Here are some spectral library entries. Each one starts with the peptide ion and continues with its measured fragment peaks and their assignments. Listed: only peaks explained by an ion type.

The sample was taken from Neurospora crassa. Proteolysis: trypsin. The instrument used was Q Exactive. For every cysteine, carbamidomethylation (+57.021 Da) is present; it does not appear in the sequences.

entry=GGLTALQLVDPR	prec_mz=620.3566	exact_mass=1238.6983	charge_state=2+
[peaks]
101.072  4 imm. Q
155.082  7 internal TA-H2O
158.093  4 y1-NH3
173.093  3 internal TA
175.120  20 y1
187.144  1 internal LT-CO
197.129  5 internal LT-H2O
213.161  1 internal LV
215.140  7 internal LT
228.135  3 b3
242.150  3 internal LQ
255.146  4 y2-NH3
272.172  100 y2
311.172  4 b4-H2O
329.183  4 b4
372.225  2 a5
382.209  4 b5-H2O
400.219  4 b5
495.291  3 b6-H2O
599.350  3 y5
727.407  4 y6
840.492  5 y7
911.535  4 y8
1012.576  1 y9
//
Est. probability: 99%

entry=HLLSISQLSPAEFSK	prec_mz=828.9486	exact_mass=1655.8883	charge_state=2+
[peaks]
110.072  76 imm. H
120.081  46 imm. F
129.103  35 y1-H2O
130.087  10 y1-NH3
147.113  23 y1
169.098  11 internal PA
199.181  6 internal LL-CO
201.124  6 internal LS
216.098  8 internal SQ
223.156  80 a2
227.176  6 internal LL
234.145  18 y2
251.151  100 b2
256.129  5 internal SPA
298.141  18 internal PAE
346.224  53 b3-H2O
364.152  31 internal EFS
364.234  13 b3
381.214  19 y3
385.173  5 internal SPAE
433.257  17 b4-H2O
445.210  9 internal PAEF
451.267  9 b4
510.258  7 y4
532.242  5 internal PAEFS
546.345  7 b5-H2O
564.349  6 b5
581.290  5 y5
678.348  49 y6
765.378  23 y7
779.443  8 b7
878.456  6 y8
979.548  7 b9
988.515  8 y9-H2O
1093.553  14 y10
1293.669  8 y12
1406.758  13 y13
//
Est. probability: 99%

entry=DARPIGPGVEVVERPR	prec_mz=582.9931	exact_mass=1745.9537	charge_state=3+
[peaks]
102.056  23 imm. E
112.087  31 imm. R-NH3
159.077  26 a2
175.119  70 y1
214.641  27 y3++
272.174  27 y2
343.171  38 b3
378.233  39 y6++
540.288  21 y4-NH3
544.651  100 y15+++
557.315  15 y4
569.318  18 y10++
597.836  28 y11++
610.332  30 b6
639.361  27 y5-NH3
656.385  17 y5
689.375  20 b7-H2O
702.903  48 y13++
703.402  55 y13++ iso1
738.438  26 y6-NH3
764.406  46 b8
835.479  15 a9
863.471  17 b9
867.474  16 y7-NH3
992.506  24 b10
//
Est. probability: 99%

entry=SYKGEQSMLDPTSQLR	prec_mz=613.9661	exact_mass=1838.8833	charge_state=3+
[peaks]
101.072  9 imm. Q
102.055  7 imm. E
104.054  25 imm. M
136.076  20 imm. Y
158.093  8 y1-NH3
171.113  8 internal PT-CO
175.120  40 y1
199.108  9 internal PT
216.098  11 internal QS
223.109  18 a2
288.204  5 y2
351.202  21 y6++
503.295  18 y4
604.345  24 y5
683.385  8 y6-H2O
693.323  5 b6
701.396  100 y6
762.348  9 b7-H2O
780.355  11 b7
816.423  19 y7
911.390  7 b8
929.502  8 y8
//
Est. probability: 99%